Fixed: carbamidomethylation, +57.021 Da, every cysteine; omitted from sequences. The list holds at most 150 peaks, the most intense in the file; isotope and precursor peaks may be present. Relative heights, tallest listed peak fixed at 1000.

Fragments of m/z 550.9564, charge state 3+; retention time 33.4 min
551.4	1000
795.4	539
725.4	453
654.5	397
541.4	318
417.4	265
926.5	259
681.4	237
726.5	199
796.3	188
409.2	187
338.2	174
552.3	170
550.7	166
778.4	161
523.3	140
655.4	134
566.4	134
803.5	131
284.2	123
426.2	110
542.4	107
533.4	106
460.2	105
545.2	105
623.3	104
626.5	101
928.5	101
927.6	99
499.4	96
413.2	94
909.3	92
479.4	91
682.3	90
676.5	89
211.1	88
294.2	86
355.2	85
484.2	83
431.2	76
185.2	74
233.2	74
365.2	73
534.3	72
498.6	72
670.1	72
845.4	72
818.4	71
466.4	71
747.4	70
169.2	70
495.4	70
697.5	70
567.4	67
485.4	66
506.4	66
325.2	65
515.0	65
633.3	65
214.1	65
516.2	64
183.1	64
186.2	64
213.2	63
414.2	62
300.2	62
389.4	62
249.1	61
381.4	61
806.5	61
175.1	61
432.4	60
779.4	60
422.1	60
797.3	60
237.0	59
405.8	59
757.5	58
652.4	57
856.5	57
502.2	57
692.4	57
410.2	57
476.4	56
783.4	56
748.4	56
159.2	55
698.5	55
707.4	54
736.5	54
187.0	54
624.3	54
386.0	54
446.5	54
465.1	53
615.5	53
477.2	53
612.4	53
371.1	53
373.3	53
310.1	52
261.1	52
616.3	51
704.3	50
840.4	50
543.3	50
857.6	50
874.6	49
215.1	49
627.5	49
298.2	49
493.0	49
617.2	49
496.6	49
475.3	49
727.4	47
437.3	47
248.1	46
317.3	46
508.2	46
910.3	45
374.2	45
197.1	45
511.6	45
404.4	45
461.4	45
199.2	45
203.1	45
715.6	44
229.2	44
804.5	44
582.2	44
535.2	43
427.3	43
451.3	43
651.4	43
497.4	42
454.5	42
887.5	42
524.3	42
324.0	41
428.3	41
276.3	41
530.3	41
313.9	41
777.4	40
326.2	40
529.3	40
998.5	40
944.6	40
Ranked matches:
#1 KILADLAMNDSNAFK | confident
PTMs: none | Elemental formula: C72H119N19O23S | Precursor error: +1.6 ppm | Explained intensity: 29% | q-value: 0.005 | Precursor neutral mass: 1649.847 Da | Order taken from the database: K1-L3, A4-D5, S11-N12, F14-K15
Fragment assignments: 294.2 (y2) | 365.2 (y3) | 566.4 (y5) | 681.4 (y6) | 795.4 (y7) | 926.5 (y8) | 499.4 (y9^2+) | 355.2 (b3) | 541.4 (b5) | 654.5 (b6) | 725.4 (b7) | 856.5 (b8) | 276.3 (y2-H2O) | 777.4 (y7-H2O) | 523.3 (b5-H2O) | 542.4 (b5 13C) | 567.4 (y5 13C) | 655.4 (b6 13C) | 682.3 (y6 13C) | 726.5 (b7 13C) | 796.3 (y7 13C) | 927.6 (y8 13C)

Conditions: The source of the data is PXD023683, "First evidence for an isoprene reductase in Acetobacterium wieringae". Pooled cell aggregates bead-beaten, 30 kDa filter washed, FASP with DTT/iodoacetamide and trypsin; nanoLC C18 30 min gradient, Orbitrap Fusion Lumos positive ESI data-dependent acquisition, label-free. Sample details: organism: enrichment culture (Acetobacterium wieringae and Comamonas sp.); material: cells; medium: H2/bicarbonate minimal medium; treatment: isoprene; time: 10 days. The peptides result from digestion with trypsin. Data were collected with HCD fragmentation on Orbitrap Fusion Lumos. Fragments were measured at unit resolution, so match them within 0.5 m/z.